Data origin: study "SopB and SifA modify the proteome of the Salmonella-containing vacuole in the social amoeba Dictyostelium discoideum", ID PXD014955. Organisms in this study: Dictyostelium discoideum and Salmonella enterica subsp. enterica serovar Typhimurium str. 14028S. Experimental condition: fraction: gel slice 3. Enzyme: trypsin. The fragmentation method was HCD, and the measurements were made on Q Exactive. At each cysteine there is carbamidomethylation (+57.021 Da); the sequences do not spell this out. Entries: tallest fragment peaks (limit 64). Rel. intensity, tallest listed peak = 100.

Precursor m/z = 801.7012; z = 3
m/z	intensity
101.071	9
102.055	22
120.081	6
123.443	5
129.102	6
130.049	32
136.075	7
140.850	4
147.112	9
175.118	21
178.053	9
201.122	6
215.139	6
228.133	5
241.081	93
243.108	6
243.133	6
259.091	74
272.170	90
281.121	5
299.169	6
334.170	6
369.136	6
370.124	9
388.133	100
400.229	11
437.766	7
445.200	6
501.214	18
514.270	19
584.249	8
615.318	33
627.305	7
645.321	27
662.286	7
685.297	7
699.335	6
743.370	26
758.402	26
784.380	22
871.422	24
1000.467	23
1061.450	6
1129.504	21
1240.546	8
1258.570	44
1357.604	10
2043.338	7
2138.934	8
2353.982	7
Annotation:
| m/z | ion |
|---|---|
| 388.133 | b3 |
| 241.081 | b2-H2O |
| 272.170 | y2 |
| 259.091 | b2 |
| 1258.570 | y10 |
| 615.318 | y5 |
| 130.049 | b1 |
| 743.370 | y6 |
| 1000.467 | y8 |
| 102.055 | a1 |
| 175.118 | y1 |
| 514.270 | y4 |
| 501.214 | b4 |
| 400.229 | y3 |
| 370.124 | b3-H2O |
| 101.071 | imm Q |
| 1240.546 | y10-H2O |
| 584.249 | b5-H2O |
| 685.297 | b6-H2O |
| 243.108 | internal-NQ |
| 215.139 | internal-IT |
| 445.200 | internal-TTNQ |
| 243.133 | internal-EI |
| 201.122 | internal-TV |
ID: (+42.01)-SEEITTNQTVEEEQQTNQPR (confident, 99%)
Formula: C96H155N29O43 | Theoretical neutral mass: 2402.0834 Da | Bond coverage: 12 of 19 | From protein: Protein SEY1 homolog (DDB_0206311, Q54W90) | Location: 2-21 | Protein's organism: Dictyostelium discoideum | Precursor neutral mass: 2402.082 Da